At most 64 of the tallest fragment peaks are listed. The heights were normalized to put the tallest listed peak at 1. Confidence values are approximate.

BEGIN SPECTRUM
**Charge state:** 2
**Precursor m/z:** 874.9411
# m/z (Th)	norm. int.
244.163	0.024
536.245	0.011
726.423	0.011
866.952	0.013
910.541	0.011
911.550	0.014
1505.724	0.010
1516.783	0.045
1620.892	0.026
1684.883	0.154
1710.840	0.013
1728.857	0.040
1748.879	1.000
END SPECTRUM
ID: RINTLQAIWM(ox)M(ox)DPK (prob. 60%)
Annotation:
mz,ion
1748.879,precursor+
244.163,y2+
726.423,b6+
910.541,b8+
1505.724,b12+

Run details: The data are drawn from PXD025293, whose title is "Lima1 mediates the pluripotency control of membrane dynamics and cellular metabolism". Sample from Mus musculus. The sample: treatment: proximity-dependent biotinylation of Lima1 interactors; extract: anti-biotin antibody enrichment of biotinylated peptides. Protein digestion was performed with trypsin. Tandem mass spectra were obtained on timsTOF Pro. Where isotope peaks gave a fragment's charge, it was converted to its singly charged m/z.